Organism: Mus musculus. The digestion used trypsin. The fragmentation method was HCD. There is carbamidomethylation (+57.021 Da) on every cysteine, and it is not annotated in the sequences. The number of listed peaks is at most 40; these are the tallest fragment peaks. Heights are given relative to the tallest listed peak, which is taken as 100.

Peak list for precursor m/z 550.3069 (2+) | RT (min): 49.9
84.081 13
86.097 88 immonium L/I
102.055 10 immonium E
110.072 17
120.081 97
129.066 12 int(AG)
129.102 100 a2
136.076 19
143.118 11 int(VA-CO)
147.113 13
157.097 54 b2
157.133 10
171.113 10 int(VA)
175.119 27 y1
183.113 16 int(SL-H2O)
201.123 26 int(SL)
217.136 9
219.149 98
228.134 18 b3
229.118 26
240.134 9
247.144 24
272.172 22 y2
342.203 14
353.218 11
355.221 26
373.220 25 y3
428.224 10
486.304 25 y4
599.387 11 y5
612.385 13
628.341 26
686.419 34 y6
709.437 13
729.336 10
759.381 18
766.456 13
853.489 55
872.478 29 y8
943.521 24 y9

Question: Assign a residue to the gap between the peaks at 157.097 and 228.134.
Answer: The gap comes to 71.037. The residue that fits is alanine (A), residue mass 71.037.

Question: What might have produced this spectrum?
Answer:
1. GVAGESLLTPR 0.99
Apparently also in the isolation window: IDLMSISGHK [z=2] - 147.113 y1, 229.118 b2, 342.203 b3, 428.224 y4, 628.341 y6, 759.381 y7